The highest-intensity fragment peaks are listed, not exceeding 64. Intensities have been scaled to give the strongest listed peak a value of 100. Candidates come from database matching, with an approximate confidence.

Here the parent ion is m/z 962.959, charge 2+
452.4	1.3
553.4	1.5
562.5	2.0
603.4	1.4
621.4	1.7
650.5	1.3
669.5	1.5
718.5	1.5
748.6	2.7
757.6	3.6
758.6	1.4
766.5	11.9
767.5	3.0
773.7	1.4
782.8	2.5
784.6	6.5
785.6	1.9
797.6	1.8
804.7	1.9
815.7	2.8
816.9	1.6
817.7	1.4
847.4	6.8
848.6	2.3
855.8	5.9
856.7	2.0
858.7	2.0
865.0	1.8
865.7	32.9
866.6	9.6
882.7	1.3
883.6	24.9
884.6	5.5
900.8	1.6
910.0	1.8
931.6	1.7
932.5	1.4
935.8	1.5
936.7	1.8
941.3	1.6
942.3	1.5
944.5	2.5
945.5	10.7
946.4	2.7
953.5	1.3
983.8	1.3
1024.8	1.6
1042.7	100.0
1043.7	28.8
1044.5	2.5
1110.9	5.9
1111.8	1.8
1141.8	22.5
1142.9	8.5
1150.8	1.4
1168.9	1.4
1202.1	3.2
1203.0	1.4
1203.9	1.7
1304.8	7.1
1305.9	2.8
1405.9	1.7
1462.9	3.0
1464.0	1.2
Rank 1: DVFTGTYVPSTGFTGGYR (prob. 0.99)
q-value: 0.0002 | Residues the ladder does not order: D1-F3, G5-T6, P9-T11, G12-R18
Annotated peaks: y10 = 1042.7, b8-H2O = 865.7, y10 M+1 = 1043.7, b8 = 883.6, y11 = 1141.8, b7-H2O = 766.5, b8-H2O M+1 = 866.6, y11 M+1 = 1142.9, y12 = 1304.8, b7 = 784.6, b8 M+1 = 884.6, y7 = 757.6, y14 = 1462.9, y12 M+1 = 1305.9, y15²⁺ = 782.8, y11-H2O²⁺ = 562.5, b7 M+1 = 785.6, y7 M+1 = 758.6, y14 M+1 = 1464.0

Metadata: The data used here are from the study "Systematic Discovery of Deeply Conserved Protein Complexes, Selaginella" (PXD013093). The sample is from Selaginella moellendorffii. Sample details: run type: fraction series; material: green tissue; extract: native protein extract, size exclusion chromatography; fraction: SEC fraction 05. Digestion protease: trypsin. Which instrument? Orbitrap Fusion Lumos. Low-resolution MS/MS; allow 0.5 m/z on fragment masses.